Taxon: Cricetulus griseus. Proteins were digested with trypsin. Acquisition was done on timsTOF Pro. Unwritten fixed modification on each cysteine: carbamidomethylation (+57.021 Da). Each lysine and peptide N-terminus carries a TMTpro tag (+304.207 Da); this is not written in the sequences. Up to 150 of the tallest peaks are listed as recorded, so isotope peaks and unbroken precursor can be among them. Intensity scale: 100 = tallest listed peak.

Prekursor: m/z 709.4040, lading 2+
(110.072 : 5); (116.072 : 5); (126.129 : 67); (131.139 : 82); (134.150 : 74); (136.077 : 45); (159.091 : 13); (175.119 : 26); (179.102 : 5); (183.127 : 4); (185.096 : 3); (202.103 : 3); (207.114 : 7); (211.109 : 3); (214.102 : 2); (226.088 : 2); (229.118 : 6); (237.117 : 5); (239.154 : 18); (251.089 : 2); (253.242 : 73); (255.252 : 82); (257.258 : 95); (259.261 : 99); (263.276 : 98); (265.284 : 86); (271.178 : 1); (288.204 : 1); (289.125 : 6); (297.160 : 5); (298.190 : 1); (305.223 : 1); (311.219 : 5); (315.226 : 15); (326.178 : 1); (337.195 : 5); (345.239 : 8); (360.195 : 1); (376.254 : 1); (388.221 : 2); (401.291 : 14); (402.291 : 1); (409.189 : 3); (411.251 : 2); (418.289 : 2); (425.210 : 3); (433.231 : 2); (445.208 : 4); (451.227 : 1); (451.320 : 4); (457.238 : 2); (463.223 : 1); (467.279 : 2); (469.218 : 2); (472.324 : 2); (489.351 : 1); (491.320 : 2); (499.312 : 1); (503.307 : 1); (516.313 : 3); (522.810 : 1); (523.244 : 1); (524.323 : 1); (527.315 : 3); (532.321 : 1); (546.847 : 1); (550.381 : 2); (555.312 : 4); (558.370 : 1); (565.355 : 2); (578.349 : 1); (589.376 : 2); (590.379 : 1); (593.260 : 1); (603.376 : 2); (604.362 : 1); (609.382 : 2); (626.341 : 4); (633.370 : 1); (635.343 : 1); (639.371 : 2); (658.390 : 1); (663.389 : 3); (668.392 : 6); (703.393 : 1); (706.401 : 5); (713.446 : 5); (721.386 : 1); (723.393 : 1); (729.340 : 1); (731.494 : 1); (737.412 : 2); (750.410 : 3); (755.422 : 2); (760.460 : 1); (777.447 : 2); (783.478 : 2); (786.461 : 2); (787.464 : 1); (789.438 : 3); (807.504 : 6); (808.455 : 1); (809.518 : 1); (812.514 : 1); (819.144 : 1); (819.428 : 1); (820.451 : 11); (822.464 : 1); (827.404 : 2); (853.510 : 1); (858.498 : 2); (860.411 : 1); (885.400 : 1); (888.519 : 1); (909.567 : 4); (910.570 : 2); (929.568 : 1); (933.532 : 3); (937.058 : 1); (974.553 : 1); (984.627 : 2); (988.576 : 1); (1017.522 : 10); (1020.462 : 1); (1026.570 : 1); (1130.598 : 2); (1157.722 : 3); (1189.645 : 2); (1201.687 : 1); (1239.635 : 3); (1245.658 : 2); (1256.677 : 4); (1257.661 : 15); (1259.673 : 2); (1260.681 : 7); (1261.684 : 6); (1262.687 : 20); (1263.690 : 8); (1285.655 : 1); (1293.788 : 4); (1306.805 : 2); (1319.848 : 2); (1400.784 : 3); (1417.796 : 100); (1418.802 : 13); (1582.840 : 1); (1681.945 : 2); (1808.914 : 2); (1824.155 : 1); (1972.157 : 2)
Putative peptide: SYISFDILR
Confidence in the match: probable
Modified residues: only the fixed ones
Precursor error: -0.2 ppm
Backbone bonds with an ion: 8 of 8
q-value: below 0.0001
Order not fixed by the main ion series: none
Peak annotations:
126.129  reporter
131.139  reporter
134.150  reporter
136.077  immonium Y
175.119  y1
271.178  y2-NH3
288.204  y2
401.291  y3
402.291  y3 isotope
516.313  y4
527.315  a2
555.312  b2
663.389  y5
668.392  b3
737.412  b4-H2O
750.410  y6
755.422  b4
1017.522  b6
1026.570  y8
1130.598  b7
1417.796  p
1418.802  p isotope